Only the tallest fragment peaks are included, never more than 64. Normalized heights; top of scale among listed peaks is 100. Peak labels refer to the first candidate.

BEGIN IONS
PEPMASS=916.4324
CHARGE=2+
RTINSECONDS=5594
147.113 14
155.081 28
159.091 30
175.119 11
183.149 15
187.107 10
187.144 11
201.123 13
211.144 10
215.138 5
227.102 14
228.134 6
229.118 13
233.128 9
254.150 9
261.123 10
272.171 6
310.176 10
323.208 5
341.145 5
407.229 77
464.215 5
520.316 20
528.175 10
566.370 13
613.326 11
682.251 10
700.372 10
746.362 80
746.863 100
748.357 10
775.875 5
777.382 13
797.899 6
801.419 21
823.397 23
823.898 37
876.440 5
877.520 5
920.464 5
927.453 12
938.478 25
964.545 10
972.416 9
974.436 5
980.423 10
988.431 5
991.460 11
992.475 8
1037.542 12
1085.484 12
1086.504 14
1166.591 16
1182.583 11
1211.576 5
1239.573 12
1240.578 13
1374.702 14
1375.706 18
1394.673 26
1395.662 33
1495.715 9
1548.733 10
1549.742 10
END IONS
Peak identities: 147.113 is y1, 310.176 is y2, 407.229 is y3, 520.316 is y4, 877.520 is y7, 964.545 is y8, 1182.583 is y10, 1394.673 is y12, 746.362 is y13 2+, 1548.733 is y14, 823.397 is y15 2+, 341.145 is b4, 464.215 is PGPPD internal, 528.175 is PPDCD internal, 746.863 is y13 2+ isotope, 823.898 is y15 2+ isotope, 1549.742 is y14 isotope
Candidate sequences:
- GEPGPPDCDSPLFLPYK, 99%
Modifications: none
Precursor error: +0.2 ppm
Bond coverage: 11 of 16
Neutral mass: 1830.850 Da
Residues the ladder does not order: G1-E2, P6-D7, C8-D9, P11-F13

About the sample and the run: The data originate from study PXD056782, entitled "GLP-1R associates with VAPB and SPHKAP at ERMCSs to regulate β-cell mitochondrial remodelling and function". Organism: Rattus norvegicus. Sample details: material: beta cell line (insulinoma cells); extract: anti-FLAG co-immunoprecipitate, on-bead tryptic digest. Proteins were subjected to digestion with trypsin. Spectra from Q Exactive, fragmentation method HCD.